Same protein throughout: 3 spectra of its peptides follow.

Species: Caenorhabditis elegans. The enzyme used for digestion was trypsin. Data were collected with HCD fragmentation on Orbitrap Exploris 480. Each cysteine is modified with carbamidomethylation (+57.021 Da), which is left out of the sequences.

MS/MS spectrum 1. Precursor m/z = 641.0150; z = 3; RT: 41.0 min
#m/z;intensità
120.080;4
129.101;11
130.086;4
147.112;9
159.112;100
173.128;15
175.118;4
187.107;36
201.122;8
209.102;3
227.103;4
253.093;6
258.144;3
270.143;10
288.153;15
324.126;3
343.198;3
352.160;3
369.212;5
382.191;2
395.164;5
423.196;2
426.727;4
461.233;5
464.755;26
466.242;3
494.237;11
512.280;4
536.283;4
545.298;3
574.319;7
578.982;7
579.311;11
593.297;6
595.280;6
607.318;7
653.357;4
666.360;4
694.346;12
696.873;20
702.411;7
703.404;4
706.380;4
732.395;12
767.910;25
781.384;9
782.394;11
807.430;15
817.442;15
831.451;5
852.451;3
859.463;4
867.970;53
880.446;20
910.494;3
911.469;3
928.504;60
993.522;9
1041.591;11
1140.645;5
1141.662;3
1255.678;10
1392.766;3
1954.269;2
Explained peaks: {"y1 +K": 147.112, "y4 +NAE": 461.233, "y5 +L": 574.319, "y6 +K": 702.411, "y7 +E": 831.451, "y8 +P": 928.504, "y8++": 464.755, "y9 +I": 1041.591, "y10 +V": 1140.645, "y11 +D": 1255.678, "y12++ +H": 696.873, "y13++ +A": 732.395, "y14++ +A": 767.910, "y15++ +V": 817.442, "y15+++": 545.298, "y16++ +T": 867.970, "y16+++": 578.982, "b2 +SV": 187.107, "b3 +T": 288.153, "b7": 666.360, "b8 +D": 781.384, "b9 +V": 880.446, "b10 +I": 993.522, "y1-H2O": 129.101, "y1-NH3": 130.086, "y2-H2O": 258.144, "y6-NH3++": 343.198, "y8-H2O": 910.494, "y8-NH3": 911.469, "y16-NH3++": 859.463, "b3-H2O": 270.143, "b4-H2O": 369.212, "b8-H2O++": 382.191, "a2": 159.112, "a9": 852.451, "int. VT-CO": 173.128, "int. VT": 201.122, "int. AH": 209.102, "int. PE": 227.103, "int. HD": 253.093, "int. AHD": 324.126, "int. HDV": 352.160, "int. AAHD": 395.164, "int. AHDV": 423.196, "int. PEKLNA": 653.357, "y16+++ iso1": 579.311}
Proposed sequence: SVTVAAHDVIPEKLNAEK, confident

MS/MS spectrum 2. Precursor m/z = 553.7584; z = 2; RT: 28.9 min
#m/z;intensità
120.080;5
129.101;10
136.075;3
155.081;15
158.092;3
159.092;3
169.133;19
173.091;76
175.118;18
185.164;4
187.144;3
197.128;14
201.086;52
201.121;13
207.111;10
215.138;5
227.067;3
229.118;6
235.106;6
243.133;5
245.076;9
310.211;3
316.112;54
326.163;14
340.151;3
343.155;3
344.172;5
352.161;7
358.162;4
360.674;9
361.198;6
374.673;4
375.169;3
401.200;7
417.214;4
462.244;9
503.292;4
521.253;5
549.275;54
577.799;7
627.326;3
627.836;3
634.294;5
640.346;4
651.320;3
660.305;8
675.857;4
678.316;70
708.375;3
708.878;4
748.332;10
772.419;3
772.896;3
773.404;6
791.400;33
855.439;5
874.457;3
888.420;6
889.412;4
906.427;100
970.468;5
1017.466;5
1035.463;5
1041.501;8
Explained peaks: {"y1 +R": 175.118, "y2 +W": 361.198, "y3 +T": 462.244, "y4 +S": 549.275, "y5 +E": 678.316, "y6 +L": 791.400, "y7 +D": 906.427, "y8 +E": 1035.463, "b2 +AE": 201.086, "b3 +D": 316.112, "y1-NH3": 158.092, "y2-NH3": 344.172, "y5-H2O": 660.305, "y7-H2O": 888.420, "y8-H2O": 1017.466, "a2": 173.091, "int. DL-CO": 201.121, "int. LE-CO": 215.138, "int. ED-H2O": 227.067, "int. DL": 229.118, "int. LE": 243.133, "int. ED": 245.076, "int. EDL-H2O": 340.151, "int. EDL": 358.162, "Imm-W": 159.092}
Proposed sequence: AEDLESTWR, confident

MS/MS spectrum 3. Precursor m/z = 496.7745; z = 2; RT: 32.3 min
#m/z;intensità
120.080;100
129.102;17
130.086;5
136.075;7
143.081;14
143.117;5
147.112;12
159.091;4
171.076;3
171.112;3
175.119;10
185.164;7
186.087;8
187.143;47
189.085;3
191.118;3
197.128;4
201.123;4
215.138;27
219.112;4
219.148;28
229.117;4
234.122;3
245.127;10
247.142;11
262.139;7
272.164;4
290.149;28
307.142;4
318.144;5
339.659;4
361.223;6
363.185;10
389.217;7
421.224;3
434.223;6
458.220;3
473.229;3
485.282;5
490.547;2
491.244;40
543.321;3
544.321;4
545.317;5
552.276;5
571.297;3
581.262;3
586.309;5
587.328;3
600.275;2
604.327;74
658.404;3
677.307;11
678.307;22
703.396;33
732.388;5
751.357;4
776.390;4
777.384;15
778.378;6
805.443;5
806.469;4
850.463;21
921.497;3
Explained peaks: {"y1 +K": 147.112, "y2 +D": 262.139, "y3 +T": 363.185, "y4 +A": 434.223, "y5 +G": 491.244, "y6 +L": 604.327, "y7 +V": 703.396, "y8 +F": 850.463, "y9 +A": 921.497, "b2 +AA": 143.081, "b3 +F": 290.149, "b4 +V": 389.217, "y1-H2O": 129.102, "y1-NH3": 130.086, "y5-H2O": 473.229, "a4": 361.223, "int. LG-CO": 143.117, "int. LG": 171.112, "int. AF-CO": 191.118, "int. AF": 219.112, "int. FV-CO": 219.148, "int. FV": 247.142, "Imm-F": 120.080}
Proposed sequence: AAFVLGATDK, confident

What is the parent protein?
Guanyl-specific ribonuclease pgl-3 (pgl-3, G5EBV6).

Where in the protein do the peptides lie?
AAFVLGATDK (44-53), AEDLESTWR (335-343), SVTVAAHDVIPEKLNAEK (508-525).

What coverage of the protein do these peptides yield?
Out of 693 residues, 37; that is 5%.